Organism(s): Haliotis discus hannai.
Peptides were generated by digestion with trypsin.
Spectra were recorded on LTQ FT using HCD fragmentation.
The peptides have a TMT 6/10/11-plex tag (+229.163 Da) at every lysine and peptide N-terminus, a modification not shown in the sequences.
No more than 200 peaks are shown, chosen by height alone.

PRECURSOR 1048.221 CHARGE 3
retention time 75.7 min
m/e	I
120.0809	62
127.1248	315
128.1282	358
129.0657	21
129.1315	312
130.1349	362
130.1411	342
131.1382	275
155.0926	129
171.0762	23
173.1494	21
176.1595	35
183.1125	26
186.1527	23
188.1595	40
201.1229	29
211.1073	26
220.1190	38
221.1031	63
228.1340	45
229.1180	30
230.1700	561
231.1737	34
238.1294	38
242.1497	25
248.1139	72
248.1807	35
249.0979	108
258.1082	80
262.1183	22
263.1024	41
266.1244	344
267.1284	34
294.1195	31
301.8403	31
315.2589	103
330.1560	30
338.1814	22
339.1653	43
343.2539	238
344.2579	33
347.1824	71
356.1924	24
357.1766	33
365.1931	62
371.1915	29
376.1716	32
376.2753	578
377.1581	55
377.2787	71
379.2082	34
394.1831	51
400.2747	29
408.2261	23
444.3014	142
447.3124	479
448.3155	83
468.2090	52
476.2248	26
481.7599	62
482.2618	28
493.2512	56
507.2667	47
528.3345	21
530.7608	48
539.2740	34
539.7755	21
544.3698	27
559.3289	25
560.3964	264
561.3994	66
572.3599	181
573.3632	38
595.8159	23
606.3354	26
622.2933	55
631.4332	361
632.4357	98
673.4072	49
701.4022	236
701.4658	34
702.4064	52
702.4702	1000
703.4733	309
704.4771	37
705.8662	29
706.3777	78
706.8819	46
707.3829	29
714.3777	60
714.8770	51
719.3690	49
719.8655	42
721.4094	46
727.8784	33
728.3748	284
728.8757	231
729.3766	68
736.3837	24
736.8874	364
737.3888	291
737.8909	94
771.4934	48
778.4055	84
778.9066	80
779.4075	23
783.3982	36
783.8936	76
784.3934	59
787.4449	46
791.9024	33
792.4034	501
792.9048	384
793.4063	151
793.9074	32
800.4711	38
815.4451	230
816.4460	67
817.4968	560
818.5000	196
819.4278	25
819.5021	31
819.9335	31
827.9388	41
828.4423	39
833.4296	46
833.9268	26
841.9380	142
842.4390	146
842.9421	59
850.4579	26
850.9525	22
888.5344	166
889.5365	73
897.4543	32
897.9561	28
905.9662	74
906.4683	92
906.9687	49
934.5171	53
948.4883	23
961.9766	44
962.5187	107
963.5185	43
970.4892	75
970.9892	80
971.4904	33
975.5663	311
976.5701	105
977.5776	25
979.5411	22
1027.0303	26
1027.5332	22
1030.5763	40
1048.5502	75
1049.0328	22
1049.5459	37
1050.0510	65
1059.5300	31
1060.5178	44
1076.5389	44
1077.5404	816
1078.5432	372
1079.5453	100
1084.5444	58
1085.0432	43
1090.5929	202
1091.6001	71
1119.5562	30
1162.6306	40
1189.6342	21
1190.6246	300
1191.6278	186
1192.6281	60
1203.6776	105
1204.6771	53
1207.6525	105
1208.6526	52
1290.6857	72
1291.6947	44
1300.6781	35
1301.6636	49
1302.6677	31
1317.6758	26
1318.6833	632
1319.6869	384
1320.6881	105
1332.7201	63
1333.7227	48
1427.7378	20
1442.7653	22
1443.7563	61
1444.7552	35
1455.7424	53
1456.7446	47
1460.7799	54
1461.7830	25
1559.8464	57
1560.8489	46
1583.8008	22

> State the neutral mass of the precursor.
Take the m/z, subtract 1.00728, multiply what remains by 3, and you get 3141.641 Da.

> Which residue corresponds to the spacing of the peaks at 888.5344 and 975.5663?
Subtraction gives 87.0319, which matches the residue mass of serine (S) (87.0320).

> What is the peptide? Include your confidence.
LTQENFDLQHQVQELDSAN[+0.9840]AALAK
Confidence: near certain, 99%

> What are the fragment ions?
y5: 702.47
b7: 1077.54
b9: 1318.68
y1: 376.28
cleaved tag: 230.17
y6: 817.50
b11^2+: 792.40
y2: 447.31
b11^2+ iso1: 792.90
b9 iso1: 1319.69
b7 iso1: 1078.54
tag reporter: 130.13
y4: 631.43
tag reporter: 128.13
int. QH: 266.12
tag reporter: 130.14
tag reporter: 127.12
tag reporter: 129.13
y8: 975.57
y5 iso1: 703.47
b8: 1190.62
b10^2+: 728.37
tag reporter: 131.14
y3: 560.40
b1: 343.25
b4: 701.40
b10^2+ iso1: 728.88
b5: 815.45
y9: 1090.59
y6 iso1: 818.50
b8 iso1: 1191.63
b3: 572.36
y7: 888.53
b11^2+ iso2: 793.41
b12^2+ iso1: 842.44
b2: 444.30
b12^2+: 841.94
b6: 962.52
b9 iso2: 1320.69
y10: 1203.68
y8 iso1: 976.57
a1: 315.26
b7 iso2: 1079.55
y4 iso1: 632.44
b13^2+ iso1: 906.47
y2 iso1: 448.32
int. QE: 258.11
b14^2+ iso1: 970.99
b11-NH3^2+: 783.89
b14^2+: 970.49
b13^2+: 905.97
y7 iso1: 889.54
a9: 1290.69
y1 iso1: 377.28
y9 iso1: 1091.60
b10^2+ iso2: 729.38
b5 iso1: 816.45
y3 iso1: 561.40
y11: 1332.72
imm(F): 120.08
int. HQV: 365.19
y12-NH3: 1443.76
b8 iso2: 1192.63
b11-NH3^2+ iso1: 784.39
b12^2+ iso2: 842.94
b16^2+: 1084.54
y13: 1559.85
int. QHQV: 493.25
y12: 1460.78
a6: 934.52
b10: 1455.74
y10 iso1: 1204.68
b4 iso1: 702.41
int. QHQ: 394.18
a4: 673.41
b13^2+ iso2: 906.97
b9-NH3: 1301.66
b10-H2O^2+: 719.37
y11 iso1: 1333.72
int. LQHQ: 507.27
b10 iso1: 1456.74
y13 iso1: 1560.85
a5: 787.44
b12-NH3^2+: 833.43
int. QV: 228.13
a9 iso1: 1291.69
b14-NH3^2+: 961.98
b7-NH3: 1060.52
b6 iso1: 963.52
b16^2+ iso1: 1085.04
b10-H2O^2+ iso1: 719.87
int. FD: 263.10
a8: 1162.63
b3 iso1: 573.36
y6-NH3: 800.47
int. QH-CO: 238.13
a7: 1049.55
y5 iso2: 704.48
b11-H2O^2+: 783.40
y12-NH3 iso1: 1444.76
b9-H2O: 1300.68
cleaved tag iso1: 231.17
int. QH iso1: 267.13
int. LQH: 379.21
b14^2+ iso2: 971.49
b1 iso1: 344.26
int. DLQ: 357.18
b11^2+ iso3: 793.91
b13-NH3^2+: 897.45
y6 iso2: 819.50
b7-H2O: 1059.53
b9-NH3 iso1: 1302.67
int. DL: 229.12
b17-NH3^2+: 1119.56
int. DL-CO: 201.12
int. QEL: 371.19
b13-NH3^2+ iso1: 897.96
a3: 544.37
b12-NH3^2+ iso1: 833.93
b15^2+: 1027.03
int. LQ: 242.15
y8 iso2: 977.58
y12 iso1: 1461.78
int. QVQ: 356.19
b15^2+ iso1: 1027.53
y12-H2O: 1442.77
int. NF: 262.12
b11: 1583.80
a10: 1427.74

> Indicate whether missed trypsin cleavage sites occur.
Missed sites: 0.

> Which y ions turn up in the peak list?
y1, y2, y3, y4, y5, y6, y7, y8, y9, y10, y11, y12 and y13.

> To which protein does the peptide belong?
Paramyosin (A0A286QYA2), residues 202 to 225.